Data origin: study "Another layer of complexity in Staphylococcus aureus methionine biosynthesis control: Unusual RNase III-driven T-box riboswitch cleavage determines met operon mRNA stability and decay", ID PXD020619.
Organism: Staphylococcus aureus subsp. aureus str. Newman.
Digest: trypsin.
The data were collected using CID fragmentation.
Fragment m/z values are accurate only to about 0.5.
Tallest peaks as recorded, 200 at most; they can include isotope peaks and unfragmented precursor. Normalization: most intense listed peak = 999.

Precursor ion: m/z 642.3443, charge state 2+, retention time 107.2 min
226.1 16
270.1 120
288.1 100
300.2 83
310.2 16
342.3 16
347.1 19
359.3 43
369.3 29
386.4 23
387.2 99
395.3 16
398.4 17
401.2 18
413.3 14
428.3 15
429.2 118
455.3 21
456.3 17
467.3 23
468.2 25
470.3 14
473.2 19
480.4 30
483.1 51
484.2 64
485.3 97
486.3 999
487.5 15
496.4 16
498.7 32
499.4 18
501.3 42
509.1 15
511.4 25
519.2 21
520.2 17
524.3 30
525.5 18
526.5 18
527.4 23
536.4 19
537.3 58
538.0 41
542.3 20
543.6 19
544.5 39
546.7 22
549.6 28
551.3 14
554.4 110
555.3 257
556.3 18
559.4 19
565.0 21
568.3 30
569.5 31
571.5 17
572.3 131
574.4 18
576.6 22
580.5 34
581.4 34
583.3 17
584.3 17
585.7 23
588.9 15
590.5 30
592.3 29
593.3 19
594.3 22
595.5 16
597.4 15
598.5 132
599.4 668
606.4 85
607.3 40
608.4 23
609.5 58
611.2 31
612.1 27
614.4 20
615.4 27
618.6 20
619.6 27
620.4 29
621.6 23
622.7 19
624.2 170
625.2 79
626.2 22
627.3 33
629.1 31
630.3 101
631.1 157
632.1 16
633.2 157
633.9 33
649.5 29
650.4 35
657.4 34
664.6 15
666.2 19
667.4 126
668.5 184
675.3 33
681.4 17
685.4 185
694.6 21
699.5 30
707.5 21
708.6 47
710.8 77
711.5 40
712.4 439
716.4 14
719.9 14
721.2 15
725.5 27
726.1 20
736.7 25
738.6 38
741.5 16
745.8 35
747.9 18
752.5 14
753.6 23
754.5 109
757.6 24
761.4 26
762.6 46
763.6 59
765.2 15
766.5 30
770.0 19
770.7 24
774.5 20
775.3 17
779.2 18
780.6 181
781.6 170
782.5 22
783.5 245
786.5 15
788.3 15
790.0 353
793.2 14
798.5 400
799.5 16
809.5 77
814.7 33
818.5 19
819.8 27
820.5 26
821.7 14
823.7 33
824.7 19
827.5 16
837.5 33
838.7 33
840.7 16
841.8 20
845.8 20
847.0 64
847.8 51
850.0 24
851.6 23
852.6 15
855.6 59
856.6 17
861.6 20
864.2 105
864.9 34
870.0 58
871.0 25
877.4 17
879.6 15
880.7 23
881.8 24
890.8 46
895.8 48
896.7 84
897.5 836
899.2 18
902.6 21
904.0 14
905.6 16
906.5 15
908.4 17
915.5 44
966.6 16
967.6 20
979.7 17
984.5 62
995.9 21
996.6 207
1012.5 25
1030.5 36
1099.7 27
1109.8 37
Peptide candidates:
1) SSLVNAILGEDR(+10)	confident, 99%
PTMs: a heavy SILAC label on R12 | Chemical formula: C47[13C]6H92N12[15N]4O20 | Calculated mass: 1282.6756 Da | Precursor error: -1.2 ppm | Bonds covered: 9 of 11 | Neutral mass: 1282.674 Da
Fragment ions:
m/z 270.1: b3-H2O
m/z 288.1: b3
m/z 300.2: y2
m/z 359.3: a4
m/z 369.3: b4-H2O
m/z 387.2: b4
m/z 429.2: y3
m/z 484.2: b5-NH3
m/z 486.3: y4
m/z 501.3: b5
m/z 554.4: b6-H2O
m/z 555.3: b6-NH3 or y10++
m/z 572.3: b6
m/z 599.4: y5
m/z 633.2: precursor-H2O++
m/z 667.4: b7-H2O
m/z 668.5: b7-NH3
m/z 685.4: b7
m/z 712.4: y6
m/z 766.5: y7-NH3
m/z 780.6: b8-H2O
m/z 783.5: y7
m/z 798.5: b8
m/z 799.5: b8 isotope
m/z 837.5: b9-H2O
m/z 855.6: b9
m/z 856.6: b9 isotope
m/z 897.5: y8
m/z 984.5: b10
m/z 996.6: y9
m/z 1099.7: b11